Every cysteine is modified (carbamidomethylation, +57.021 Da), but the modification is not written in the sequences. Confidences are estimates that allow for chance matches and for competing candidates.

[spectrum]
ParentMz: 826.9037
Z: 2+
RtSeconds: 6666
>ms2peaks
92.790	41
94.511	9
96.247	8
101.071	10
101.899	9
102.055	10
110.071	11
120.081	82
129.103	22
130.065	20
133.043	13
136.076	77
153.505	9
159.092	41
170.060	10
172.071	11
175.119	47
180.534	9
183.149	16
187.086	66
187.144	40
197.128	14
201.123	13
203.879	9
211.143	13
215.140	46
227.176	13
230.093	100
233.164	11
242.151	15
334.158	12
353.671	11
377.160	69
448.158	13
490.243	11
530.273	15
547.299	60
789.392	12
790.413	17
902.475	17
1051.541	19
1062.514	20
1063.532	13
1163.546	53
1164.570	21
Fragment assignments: 175.119 = y1, 547.299 = y4, 789.392 = y6, 902.475 = y7, 1062.514 = y8, 1163.546 = y9, 230.093 = b1, 377.160 = b2, 490.243 = b3, 530.273 = y4-17, 187.144 = internal-LT-28, 197.128 = internal-LT-18, 215.140 = internal-LT, 101.071 = imm(Q), 120.081 = imm(F), 133.043 = imm(C(cam)), 159.092 = imm(W)
Best candidate: (carb)-WFLTCINQPQFR
Estimated probability: 0.99
Also possible: none
Modifications: carbamylation on the N-terminus
Chemical formula: C76H109N21O19S
Monoisotopic mass: 1651.7929 Da
Intensity explained: 56%
Bonds covered: 8 of 11
Observed mass: 1651.793 Da
Residues the ladder does not order: N7-Q8, P9-F11

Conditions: Sample species: Homo sapiens. The sample: material: exosomes. For digestion, trypsin was used. Fragmentation was carried out by HCD.